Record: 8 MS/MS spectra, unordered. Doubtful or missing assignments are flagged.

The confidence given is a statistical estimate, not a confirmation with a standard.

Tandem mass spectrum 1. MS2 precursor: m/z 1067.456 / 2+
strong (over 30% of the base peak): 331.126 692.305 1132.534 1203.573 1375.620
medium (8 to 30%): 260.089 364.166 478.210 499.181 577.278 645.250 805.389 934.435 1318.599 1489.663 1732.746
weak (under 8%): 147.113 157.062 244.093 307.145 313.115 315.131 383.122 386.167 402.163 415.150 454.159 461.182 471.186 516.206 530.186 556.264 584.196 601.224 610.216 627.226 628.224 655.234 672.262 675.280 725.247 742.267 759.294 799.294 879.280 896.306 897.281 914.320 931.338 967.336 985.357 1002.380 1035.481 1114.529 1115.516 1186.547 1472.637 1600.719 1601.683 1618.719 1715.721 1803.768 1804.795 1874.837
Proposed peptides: {"SD[Carbamidomethyl]AANENGDAPTEIDVNGC[Carbamidomethyl]K": "moderate, 70%"}
Interpreted peaks:
147.113  y1 +K
307.145  y2 +C[Carbamidomethyl]
364.166  y3 +G
478.210  y4 +N
577.278  y5 +V
692.305  y6 +D
805.389  y7 +I
934.435  y8 +E
1035.481  y9 +T
1132.534  y10 +P
1203.573  y11 +A
1318.599  y12 +D
1375.620  y13 +G
1489.663  y14 +N
1618.719  y15 +E
1732.746  y16 +N
1874.837  y18 +AA
260.089  b2 +SD[Carbamidomethyl]
331.126  b3 +A
402.163  b4 +A
516.206  b5 +N
645.250  b6 +E
759.294  b7 +N
931.338  b9 +GD
1002.380  b10 +A
461.182  y4-NH3
675.280  y6-NH3
1114.529  y10-H2O
1115.516  y10-NH3
1186.547  y11-NH3
1472.637  y14-NH3
1601.683  y15-NH3
1715.721  y16-NH3
313.115  b3-H2O
499.181  b5-NH3
628.224  b6-NH3
742.267  b7-NH3
799.294  b8-NH3
914.320  b9-NH3
985.357  b10-NH3
244.093  int. D[Carbamidomethyl]A
315.131  int. D[Carbamidomethyl]AA
386.167  int. AANE
556.264  int. PTEID

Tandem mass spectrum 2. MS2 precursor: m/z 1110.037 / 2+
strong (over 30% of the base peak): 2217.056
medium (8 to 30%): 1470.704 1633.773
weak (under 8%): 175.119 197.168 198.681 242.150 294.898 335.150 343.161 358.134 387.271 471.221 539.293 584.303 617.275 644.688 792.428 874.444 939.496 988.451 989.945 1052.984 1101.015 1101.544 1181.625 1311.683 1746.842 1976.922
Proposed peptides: {"IQNDIYC[Carbamidomethyl]ENKFEFELVR isolated at M+2": "very high, 99%"}
Modified residues: carbamidomethylation on C7
Elemental formula: C99H149N25O31S
Calculated mass: 2216.0572 Da
Order not shown by the fragments: I1-Q2, N3-D4, C7-E8, N9-K10, E12-E14, L15-V16
Interpreted peaks:
175.119  y1 +R
387.271  y3 +LV
792.428  y6 +EFE
939.496  y7 +F
1181.625  y9 +NK
1470.704  y11 +C[Carbamidomethyl]E
1633.773  y12 +Y
1746.842  y13 +I
988.451  y15++ +ND
242.150  b2 +IQ
471.221  b4 +ND
584.303  b5 +I
2217.056  p
343.161  int. NDI
358.134  int. QND

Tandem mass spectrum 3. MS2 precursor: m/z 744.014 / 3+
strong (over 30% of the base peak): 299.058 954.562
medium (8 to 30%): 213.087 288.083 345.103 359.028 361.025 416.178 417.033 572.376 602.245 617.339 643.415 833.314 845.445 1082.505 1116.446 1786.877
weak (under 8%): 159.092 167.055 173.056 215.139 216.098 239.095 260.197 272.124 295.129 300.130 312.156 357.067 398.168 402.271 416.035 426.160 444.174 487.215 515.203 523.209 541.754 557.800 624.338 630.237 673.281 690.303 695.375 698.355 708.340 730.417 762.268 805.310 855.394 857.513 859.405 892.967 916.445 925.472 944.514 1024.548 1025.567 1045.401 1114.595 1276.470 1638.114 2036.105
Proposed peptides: {"DGDGVADKD[Carbamidomethyl]DAC[Carbamidomethyl]PDVAGLAALK": "very low, 30%", "DGDGVADKDD[Carbamidomethyl]AC[Carbamidomethyl]PDVAGLAALK": "very low, 30%", "DGDGVADK[Carbamidomethyl]DDAC[Carbamidomethyl]PDVAGLAALK": "very low, 15%"}
Localization is not certain.
Interpreted peaks (first sequence):
260.197  y2 +LK
402.271  y4 +AA
572.376  y6 +GL
643.415  y7 +A
857.513  y9 +DV
954.562  y10 +P
1114.595  y11 +C[Carbamidomethyl]
557.800  y11++
1786.877  y17
173.056  b2 +DG
288.083  b3 +D
345.103  b4 +G
444.174  b5 +V
630.237  b7 +AD
1045.401  b10 +KD[Carbamidomethyl]D
523.209  b10++
1116.446  b11 +A
1276.470  b12 +C[Carbamidomethyl]
426.160  b5-H2O
416.178  a5
602.245  a7
213.087  int. PD
272.124  int. DGV
312.156  int. PDV
487.215  int. ADKD[Carbamidomethyl]

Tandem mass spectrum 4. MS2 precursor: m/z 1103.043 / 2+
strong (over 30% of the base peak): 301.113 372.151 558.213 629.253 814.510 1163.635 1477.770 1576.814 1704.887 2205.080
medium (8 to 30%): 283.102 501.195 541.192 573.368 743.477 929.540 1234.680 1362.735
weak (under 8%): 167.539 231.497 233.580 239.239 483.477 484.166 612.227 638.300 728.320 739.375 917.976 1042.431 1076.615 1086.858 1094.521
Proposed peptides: {"[Formyl]-GTNAEGAVDQASFDAGIANIKK": "high, 90%"}
Modified residues: formylation on the N-terminus
Elemental formula: C93H149N27O35
Calculated mass: 2204.0709 Da
Order not shown by the fragments: G1-N3, G16-I17, A18-K22
Interpreted peaks:
573.368  y5
743.477  y7 +GI
814.510  y8 +A
929.540  y9 +D
1076.615  y10 +F
1163.635  y11 +S
1234.680  y12 +A
1362.735  y13 +Q
1477.770  y14 +D
739.375  y14++
1576.814  y15 +V
1704.887  y17 +GA
301.113  b3 +[Formyl]-GTN
372.151  b4 +A
501.195  b5 +E
558.213  b6 +G
629.253  b7 +A
728.320  b8 +V
1042.431  b11 +DQA
283.102  b3-H2O
484.166  b5-NH3
541.192  b6-NH3
612.227  b7-NH3
1094.521  p-NH3++
2205.080  p

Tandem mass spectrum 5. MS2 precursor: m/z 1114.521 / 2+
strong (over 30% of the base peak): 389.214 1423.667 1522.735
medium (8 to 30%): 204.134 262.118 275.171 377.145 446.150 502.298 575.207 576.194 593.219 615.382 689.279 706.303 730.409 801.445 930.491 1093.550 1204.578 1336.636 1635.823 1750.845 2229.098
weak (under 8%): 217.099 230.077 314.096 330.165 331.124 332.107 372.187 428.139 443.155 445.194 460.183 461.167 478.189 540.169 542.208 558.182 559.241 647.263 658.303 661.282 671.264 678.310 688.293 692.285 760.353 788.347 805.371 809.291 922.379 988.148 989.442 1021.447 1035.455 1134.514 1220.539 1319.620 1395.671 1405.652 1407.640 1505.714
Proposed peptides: {"FNDTDIVSNT[Formyl]YEADLINAGK": "high, 85%"}
Modified residues: formylation on T10
Elemental formula: C96H146N24O37
Calculated mass: 2227.0281 Da
Order not shown by the fragments: F1-N2, N9-T10, G19-K20
Interpreted peaks:
204.134  y2 +GK
275.171  y3 +A
389.214  y4 +N
502.298  y5 +I
615.382  y6 +L
730.409  y7 +D
801.445  y8 +A
930.491  y9 +E
1093.550  y10 +Y
1336.636  y12 +NT[Formyl]
1423.667  y13 +S
1522.735  y14 +V
1635.823  y15 +I
1750.845  y16 +D
262.118  b2 +FN
377.145  b3 +D
478.189  b4 +T
593.219  b5 +D
706.303  b6 +I
805.371  b7 +V
372.187  y4-NH3
1204.578  y11-H2O
1319.620  y12-NH3
1405.652  y13-H2O
1505.714  y14-NH3
460.183  b4-H2O
461.167  b4-NH3
575.207  b5-H2O
576.194  b5-NH3
688.293  b6-H2O
689.279  b6-NH3
788.347  b7-NH3
678.310  a6
230.077  int. ND
314.096  int. DTD-H2O
330.165  int. TDI
331.124  int. NDT
332.107  int. DTD
445.194  int. DTDI
446.150  int. NDTD

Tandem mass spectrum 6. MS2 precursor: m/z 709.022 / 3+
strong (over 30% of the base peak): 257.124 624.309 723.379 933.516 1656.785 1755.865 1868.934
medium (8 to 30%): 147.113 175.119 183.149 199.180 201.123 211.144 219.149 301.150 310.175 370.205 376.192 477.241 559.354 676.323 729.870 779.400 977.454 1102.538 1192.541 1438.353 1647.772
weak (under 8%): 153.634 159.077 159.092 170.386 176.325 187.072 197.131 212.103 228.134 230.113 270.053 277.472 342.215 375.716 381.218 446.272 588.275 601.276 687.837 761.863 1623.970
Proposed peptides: {"GAQLVADGLETDPIVFTSNR and a sodium ion in place of a proton (+21.982 Da), position not fixed by the fragments": "low, 40%"}
Interpreted peaks:
175.119  y1 +R
376.192  y3 +SN
477.241  y4 +T
624.309  y5 +F
723.379  y6 +V
933.516  y8 +PI
1656.785  y15
1755.865  y16 +V
1868.934  y17 +L
257.124  b3 +GAQ
370.205  b4 +L
1192.541  b12
342.215  a4
183.149  int. PI-CO
211.144  int. PI

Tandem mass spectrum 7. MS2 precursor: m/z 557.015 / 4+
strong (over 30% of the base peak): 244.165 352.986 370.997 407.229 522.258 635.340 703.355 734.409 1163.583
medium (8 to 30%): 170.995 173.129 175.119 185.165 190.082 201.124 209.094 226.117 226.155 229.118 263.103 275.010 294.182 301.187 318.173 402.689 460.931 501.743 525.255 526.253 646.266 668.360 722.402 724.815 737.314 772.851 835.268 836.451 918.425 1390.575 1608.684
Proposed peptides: {"DKEGC[Carbamidomethyl]GQDSKE[Carbamidomethyl]VTVIDYPK": "very low, 25%", "DKEGC[Carbamidomethyl]GQDSK[Carbamidomethyl]EVTVIDYPK": "very low, 5%"}
Localization is not certain.
Interpreted peaks (first sequence):
244.165  y2 +PK
407.229  y3 +Y
522.258  y4 +D
635.340  y5 +I
318.173  y5++
734.409  y6 +V
668.360  y11++
646.266  b11++
1390.575  b12 +V
226.155  y2-H2O
918.425  y16-NH3++
226.117  b2-H2O
737.314  b13-H2O++
173.129  int. VT-CO
201.124  int. VT
229.118  int. ID

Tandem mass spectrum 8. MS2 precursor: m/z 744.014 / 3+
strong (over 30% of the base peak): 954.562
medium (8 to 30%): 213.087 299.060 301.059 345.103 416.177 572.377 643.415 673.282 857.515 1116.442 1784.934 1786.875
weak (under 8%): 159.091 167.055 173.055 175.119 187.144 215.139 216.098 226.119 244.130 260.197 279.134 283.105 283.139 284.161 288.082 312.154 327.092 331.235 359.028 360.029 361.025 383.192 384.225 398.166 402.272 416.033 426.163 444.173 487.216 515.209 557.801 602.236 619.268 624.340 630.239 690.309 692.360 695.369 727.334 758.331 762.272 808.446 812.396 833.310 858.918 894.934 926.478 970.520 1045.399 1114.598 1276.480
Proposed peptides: {"DGDGVADKD[Carbamidomethyl]DAC[Carbamidomethyl]PDVAGLAALK": "very low, 35%", "DGDGVADKDD[Carbamidomethyl]AC[Carbamidomethyl]PDVAGLAALK": "very low, 35%"}
Localization is not certain.
Interpreted peaks (first sequence):
260.197  y2 +LK
331.235  y3 +A
402.272  y4 +A
572.377  y6 +GL
643.415  y7 +A
857.515  y9 +DV
954.562  y10 +P
1114.598  y11 +C[Carbamidomethyl]
557.801  y11++
1786.875  y17
173.055  b2 +DG
288.082  b3 +D
345.103  b4 +G
444.173  b5 +V
515.209  b6 +A
630.239  b7 +D
758.331  b8 +K
1045.399  b10 +D[Carbamidomethyl]D
1116.442  b11 +A
1276.480  b12 +C[Carbamidomethyl]
327.092  b4-H2O
426.163  b5-H2O
416.177  a5
487.216  a6
213.087  int. PD
244.130  int. DK
312.154  int. PDV
383.192  int. PDVA

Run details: Sample organism: Flavobacterium johnsoniae. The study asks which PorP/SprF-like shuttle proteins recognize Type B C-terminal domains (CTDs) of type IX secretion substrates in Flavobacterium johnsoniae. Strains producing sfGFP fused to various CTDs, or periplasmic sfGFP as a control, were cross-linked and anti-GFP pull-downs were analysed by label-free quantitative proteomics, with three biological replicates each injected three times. Proteins were digested with trypsin. Spectra from Q Exactive Plus. Fragments with a clear isotope pattern were recalculated as singly charged ions.